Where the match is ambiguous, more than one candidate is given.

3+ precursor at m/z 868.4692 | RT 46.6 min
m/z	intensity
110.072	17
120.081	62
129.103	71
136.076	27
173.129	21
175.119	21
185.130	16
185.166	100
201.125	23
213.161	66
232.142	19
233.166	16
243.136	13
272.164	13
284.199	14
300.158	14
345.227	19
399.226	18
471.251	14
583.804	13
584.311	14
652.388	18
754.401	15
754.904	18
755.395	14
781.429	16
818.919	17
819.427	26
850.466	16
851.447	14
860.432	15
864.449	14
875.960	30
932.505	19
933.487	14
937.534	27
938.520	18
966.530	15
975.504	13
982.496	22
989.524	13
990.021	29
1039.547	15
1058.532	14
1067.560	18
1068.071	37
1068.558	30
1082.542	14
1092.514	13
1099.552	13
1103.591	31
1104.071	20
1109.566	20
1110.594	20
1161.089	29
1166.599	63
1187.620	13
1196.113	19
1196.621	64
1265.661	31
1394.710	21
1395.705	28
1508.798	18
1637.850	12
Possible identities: {"VLADAGVDLLELEVGGDGVEHAVLGR": "99%"}
Mods: none
Theoretical neutral mass: 2602.3602 Da
Error: +9.8 ppm
Explained intensity: 47%
Backbone bonds with an ion: 17 of 25
Species: Nitratidesulfovibrio vulgaris
Neutral mass: 2602.386 Da
Stretches of unproven order: V1-L2, G6-V7, D8-L10, G16-D17, G18-V19, H21-V23
Assigned peaks: 110.07 [imm. H], 175.12 [y1], 185.17 [a2], 213.16 [b2], 232.14 [y2], 284.20 [b3], 300.16 [int. LAD], 345.23 [y3], 399.23 [b4], 471.25 [int. DLLE], 583.80 [y12++], 584.31 [y12++ isotope], 652.39 [y6], 754.40 [y15++], 754.90 [y15++ isotope], 781.43 [y7], 818.92 [y16++], 819.43 [y16++ isotope], 937.53 [y9], 989.52 [y19++], 990.02 [y19++ isotope], 1067.56 [y21++], 1109.57 [y11], 1166.60 [y12], 1187.62 [y24-NH3++], 1196.11 [y24++], 1265.66 [y13], 1394.71 [y14], 1395.71 [y14 isotope]

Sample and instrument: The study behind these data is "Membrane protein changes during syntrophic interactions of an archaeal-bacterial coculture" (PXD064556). The study covers Nitratidesulfovibrio vulgaris str. Hildenborough and Methanococcus maripaludis S2. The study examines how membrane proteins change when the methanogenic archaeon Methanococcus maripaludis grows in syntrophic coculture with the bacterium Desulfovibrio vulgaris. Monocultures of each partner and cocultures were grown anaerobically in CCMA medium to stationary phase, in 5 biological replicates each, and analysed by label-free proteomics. Conditions of this sample: material: whole cells; medium: CCMA medium, anaerobic, 37 °C; time: stationary phase. Protease used: trypsin. Acquisition: HCD on Orbitrap Exploris 480.